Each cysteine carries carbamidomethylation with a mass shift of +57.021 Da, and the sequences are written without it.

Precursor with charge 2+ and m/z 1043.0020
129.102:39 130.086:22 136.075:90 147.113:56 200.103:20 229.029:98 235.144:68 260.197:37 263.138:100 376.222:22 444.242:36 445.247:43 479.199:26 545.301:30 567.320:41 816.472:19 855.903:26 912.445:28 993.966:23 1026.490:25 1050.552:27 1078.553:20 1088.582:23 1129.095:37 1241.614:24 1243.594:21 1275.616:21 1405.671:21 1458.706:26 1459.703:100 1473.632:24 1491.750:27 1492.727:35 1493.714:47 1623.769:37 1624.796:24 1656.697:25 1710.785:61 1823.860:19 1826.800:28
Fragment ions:
y1+ +K	147.113
y2+ +L	260.197
y9+	1078.553
y10+ +Y	1241.614
b2+ +VY	263.138
b3+ +L	376.222
y1-H2O+	129.102
y1-NH3+	130.086
b4-H2O+	445.247
a2+	235.144
imm Y	136.075
Putative IDs: {"VYLSMSYYFDRDDVALK": 0.90}
Modified residues: none | Elemental formula: C96H141N21O29S | Monoisotopic mass: 2083.9925 Da | Matched intensity: 35% | Bonds covered: 6 of 16 | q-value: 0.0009 | Source protein: Ferritin heavy chain (FTH1, P02794) | Measured neutral mass: 2083.989 Da | Residues whose order the peaks leave open: V1-Y2, S4-Y7, F9-A15

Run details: The biological material was derived from Homo sapiens. The proteins had been digested by trypsin. MS2 spectra: HCD, acquired on Orbitrap Eclipse.